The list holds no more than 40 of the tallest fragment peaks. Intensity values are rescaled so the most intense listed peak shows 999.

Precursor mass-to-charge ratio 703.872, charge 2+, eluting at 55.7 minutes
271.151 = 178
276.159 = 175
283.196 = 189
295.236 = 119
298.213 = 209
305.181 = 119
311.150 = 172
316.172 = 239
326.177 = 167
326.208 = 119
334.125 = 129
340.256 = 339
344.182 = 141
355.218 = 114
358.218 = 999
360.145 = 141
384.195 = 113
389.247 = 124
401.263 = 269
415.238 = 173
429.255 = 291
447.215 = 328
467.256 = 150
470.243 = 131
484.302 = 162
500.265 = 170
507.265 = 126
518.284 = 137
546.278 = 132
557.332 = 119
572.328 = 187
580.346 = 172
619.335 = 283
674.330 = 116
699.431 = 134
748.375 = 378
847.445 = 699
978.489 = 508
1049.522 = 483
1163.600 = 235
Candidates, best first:
* MLIAMVETELEK: confident, 99%
Molecular formula: C61H107N13O20S2
Explained intensity: 56%
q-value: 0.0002
Order not shown by the fragments: M1-I3, E9-L10, E11-K12
Ions assigned:
y2 276.159
y4 518.284
y5 619.335
y6 748.375
y7 847.445
y8 978.489
y9 1049.522
b3 358.218
b4 429.255
a4 401.263
int LIA 298.213
int IAM 316.172
int TEL 344.182
int ETE 360.145
int IAMV 415.238

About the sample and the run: Species sampled: Hordeum vulgare. The study characterises the proteome of barley mitotic metaphase chromosomes purified by flow cytometric sorting, testing several nuclease-assisted protein extraction and peptide fractionation protocols. Enrichment of chromosomal proteins was assessed against the original root-tip homogenate and the chromosome-depleted fraction. Conditions of this sample: strain: Morex. Proteins were proteolysed with trypsin. Mass spectrometer used: maXis.